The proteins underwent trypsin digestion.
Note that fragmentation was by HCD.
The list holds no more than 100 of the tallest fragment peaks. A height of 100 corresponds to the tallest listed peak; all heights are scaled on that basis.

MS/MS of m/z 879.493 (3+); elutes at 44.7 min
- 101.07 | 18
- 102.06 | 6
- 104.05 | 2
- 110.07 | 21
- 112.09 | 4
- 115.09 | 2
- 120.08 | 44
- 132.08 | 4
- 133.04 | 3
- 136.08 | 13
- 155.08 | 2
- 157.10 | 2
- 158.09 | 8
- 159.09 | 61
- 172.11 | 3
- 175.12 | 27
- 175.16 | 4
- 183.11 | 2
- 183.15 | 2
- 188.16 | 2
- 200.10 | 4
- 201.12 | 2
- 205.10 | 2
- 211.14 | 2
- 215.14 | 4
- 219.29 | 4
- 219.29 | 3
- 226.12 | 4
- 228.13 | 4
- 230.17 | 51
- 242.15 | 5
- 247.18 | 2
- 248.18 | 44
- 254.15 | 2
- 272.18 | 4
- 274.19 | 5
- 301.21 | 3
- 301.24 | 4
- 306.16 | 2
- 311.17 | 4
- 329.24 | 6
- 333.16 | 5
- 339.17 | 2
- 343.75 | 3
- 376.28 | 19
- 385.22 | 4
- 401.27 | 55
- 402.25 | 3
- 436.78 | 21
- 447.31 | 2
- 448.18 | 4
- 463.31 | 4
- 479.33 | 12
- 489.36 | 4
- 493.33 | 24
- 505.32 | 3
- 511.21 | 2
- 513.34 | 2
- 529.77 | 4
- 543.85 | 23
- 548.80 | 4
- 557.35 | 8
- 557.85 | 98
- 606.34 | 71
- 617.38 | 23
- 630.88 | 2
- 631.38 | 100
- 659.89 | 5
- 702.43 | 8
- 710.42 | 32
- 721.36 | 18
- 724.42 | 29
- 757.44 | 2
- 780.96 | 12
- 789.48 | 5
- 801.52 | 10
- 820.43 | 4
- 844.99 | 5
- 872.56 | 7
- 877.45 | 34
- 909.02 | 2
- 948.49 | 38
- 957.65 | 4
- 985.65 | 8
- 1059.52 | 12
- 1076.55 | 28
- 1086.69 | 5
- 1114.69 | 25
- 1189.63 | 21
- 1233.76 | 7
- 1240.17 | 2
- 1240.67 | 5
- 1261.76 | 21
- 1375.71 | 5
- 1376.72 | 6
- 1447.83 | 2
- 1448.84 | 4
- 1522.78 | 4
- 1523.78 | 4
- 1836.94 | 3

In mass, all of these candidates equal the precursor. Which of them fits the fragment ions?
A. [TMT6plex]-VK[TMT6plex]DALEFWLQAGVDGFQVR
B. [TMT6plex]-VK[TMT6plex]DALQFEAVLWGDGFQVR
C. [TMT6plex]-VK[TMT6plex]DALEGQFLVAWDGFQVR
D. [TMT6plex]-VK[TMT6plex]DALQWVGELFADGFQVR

Choose A, [TMT6plex]-VK[TMT6plex]DALEFWLQAGVDGFQVR. b and y ions matched in the spectrum: 29 for A, 17 for B, 16 for C and 15 for D.

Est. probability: 99%
Annotated peaks: 101.07 immonium Q | 102.06 immonium E | 112.09 immonium R-NH3 | 120.08 immonium F | 157.10 GV internal | 158.09 y1-NH3 | 159.09 immonium W | 172.11 QA-CO internal | 175.12 y1 | 200.10 QA internal | 205.10 GF internal | 228.13 QV internal | 230.17 intact tag | 242.15 LQ internal | 274.19 y2 | 301.24 a1 | 329.24 b1 | 333.16 GFQ internal | 343.75 b2 2+ | 385.22 y3-NH3 | 401.27 b3 2+ | 402.25 y3 | 436.78 b4 2+ | 448.18 DGFQ internal | 493.33 b5 2+ | 529.77 y10-H2O 2+ | 557.85 b6 2+ | 606.34 y5 | 631.38 b7 2+ | 721.36 y6 | 724.42 b8 2+ | 780.96 b9 2+ | 801.52 b3 | 820.43 y7 | 844.99 b10 2+ | 872.56 b4 | 877.45 y8 | 909.02 b12 2+ | 948.49 y9 | 957.65 a5 | 985.65 b5 | 1059.52 y10-NH3 | 1076.55 y10 | 1086.69 a6 | 1114.69 b6 | 1189.63 y11 | 1233.76 a7 | 1261.76 b7 | 1375.71 y12 | 1376.72 y12 isotope | 1447.83 b8 | 1522.78 y13 | 1523.78 y13 isotope